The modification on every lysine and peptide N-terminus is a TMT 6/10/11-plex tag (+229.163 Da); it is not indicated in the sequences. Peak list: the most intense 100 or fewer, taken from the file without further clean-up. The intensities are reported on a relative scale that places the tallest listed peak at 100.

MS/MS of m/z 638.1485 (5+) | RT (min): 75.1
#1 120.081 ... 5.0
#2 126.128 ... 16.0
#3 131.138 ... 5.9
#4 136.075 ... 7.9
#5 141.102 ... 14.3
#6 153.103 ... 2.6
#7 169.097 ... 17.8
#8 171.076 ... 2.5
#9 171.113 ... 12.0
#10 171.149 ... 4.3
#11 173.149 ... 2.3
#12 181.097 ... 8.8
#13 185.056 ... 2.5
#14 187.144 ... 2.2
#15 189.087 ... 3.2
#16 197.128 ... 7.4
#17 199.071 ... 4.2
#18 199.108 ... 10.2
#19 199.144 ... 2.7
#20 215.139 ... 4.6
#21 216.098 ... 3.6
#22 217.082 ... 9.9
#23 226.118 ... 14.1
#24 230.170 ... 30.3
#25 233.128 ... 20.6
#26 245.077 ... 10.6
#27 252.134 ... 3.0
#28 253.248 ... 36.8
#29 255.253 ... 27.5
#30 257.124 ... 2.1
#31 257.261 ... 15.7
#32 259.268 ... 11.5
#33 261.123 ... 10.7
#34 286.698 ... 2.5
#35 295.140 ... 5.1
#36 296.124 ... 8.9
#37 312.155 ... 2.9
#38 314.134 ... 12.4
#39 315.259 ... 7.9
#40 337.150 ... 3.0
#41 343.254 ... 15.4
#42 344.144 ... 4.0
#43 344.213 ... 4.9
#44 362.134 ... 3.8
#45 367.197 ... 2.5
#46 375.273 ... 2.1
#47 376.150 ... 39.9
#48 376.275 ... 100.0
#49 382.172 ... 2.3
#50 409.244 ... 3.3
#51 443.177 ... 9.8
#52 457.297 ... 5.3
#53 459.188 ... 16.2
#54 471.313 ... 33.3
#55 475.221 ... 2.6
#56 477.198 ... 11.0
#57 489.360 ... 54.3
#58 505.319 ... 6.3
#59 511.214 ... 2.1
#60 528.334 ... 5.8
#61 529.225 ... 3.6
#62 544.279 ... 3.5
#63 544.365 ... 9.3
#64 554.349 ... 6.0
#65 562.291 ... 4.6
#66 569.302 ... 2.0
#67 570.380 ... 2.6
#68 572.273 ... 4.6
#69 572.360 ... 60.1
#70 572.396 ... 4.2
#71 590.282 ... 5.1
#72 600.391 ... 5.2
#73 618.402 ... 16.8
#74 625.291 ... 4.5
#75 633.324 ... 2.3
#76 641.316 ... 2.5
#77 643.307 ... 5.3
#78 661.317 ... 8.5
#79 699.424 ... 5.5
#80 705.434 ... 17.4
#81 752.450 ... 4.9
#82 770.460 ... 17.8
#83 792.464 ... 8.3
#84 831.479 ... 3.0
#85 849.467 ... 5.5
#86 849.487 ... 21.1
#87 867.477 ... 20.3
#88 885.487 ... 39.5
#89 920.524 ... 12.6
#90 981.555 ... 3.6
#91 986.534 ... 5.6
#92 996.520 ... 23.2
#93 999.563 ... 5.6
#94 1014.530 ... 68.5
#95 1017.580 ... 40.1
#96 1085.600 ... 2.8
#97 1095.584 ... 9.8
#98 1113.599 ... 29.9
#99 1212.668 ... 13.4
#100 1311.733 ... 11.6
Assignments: 126.128 (reporter), 131.138 (reporter), 136.075 (imm(Y)), 141.102 (internal AP-CO), 169.097 (internal AP), 171.113 (internal TP-CO), 171.149 (internal VV-CO), 181.097 (internal TP-H2O), 187.144 (internal TL-CO), 189.087 (internal TD-CO), 197.128 (internal VP), 199.071 (internal TD-H2O), 199.108 (internal TP), 199.144 (internal VV), 215.139 (internal TL), 216.098 (internal AGS), 217.082 (internal TD), 226.118 (internal PAG), 230.170 (tag ion), 233.128 (internal PY-CO), 245.077 (internal DE), 261.123 (internal PY), 296.124 (internal PTD-H2O), 314.134 (internal PTD), 315.259 (a(1)), 343.254 (b(1)), 344.144 (internal DEV), 344.213 (y(4)-H2O++), 367.197 (internal APTP), 376.150 (internal PYD), 376.275 (y(1)), 443.177 (internal PTDE), 471.313 (b(2)), 475.221 (internal VPYD), 477.198 (internal PYDT), 489.360 (y(2)), 529.225 (internal PAGSSE), 544.365 (a(3)), 554.349 (b(3)-H2O), 572.360 (b(3)), 590.282 (internal PYDTL), 600.391 (y(3)-H2O), 618.402 (y(3)), 641.316 (internal PTDEVV), 661.317 (internal PYDTLA), 705.434 (y(4)), 752.450 (b(5)-H2O), 770.460 (b(5)), 792.464 (y(5)), 831.479 (y(6)-H2O), 849.487 (y(6)), 867.477 (b(6)-H2O), 885.487 (b(6)), 920.524 (y(7)), 986.534 (a(7)), 996.520 (b(7)-H2O), 999.563 (y(8)-H2O), 1014.530 (b(7)), 1017.580 (y(8)), 1085.600 (a(8)), 1095.584 (b(8)-H2O), 1113.599 (b(8)), 1212.668 (b(9)), 1311.733 (b(10))
Peptide candidates: {"IQTPTDEVVVPYDTLAPTPAGSSEIK": "99%"}
PTMs: only the fixed ones
Precursor error: -1.6 ppm
From protein: UTP--glucose-1-phosphate uridylyltransferase (KIW84_021447, A0A9D4Y9Y0)
Location: 51-76
Observed mass: 3185.706 Da
Order not fixed by the main ion series: P4-T5, P11-T18

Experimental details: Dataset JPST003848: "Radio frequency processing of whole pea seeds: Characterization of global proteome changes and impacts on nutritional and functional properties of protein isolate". Sample source (organism): Lathyrus oleraceus subsp. oleraceus. Recorded for this sample: material: seed protein isolate. Protease: trypsin. Instrument = Q Exactive.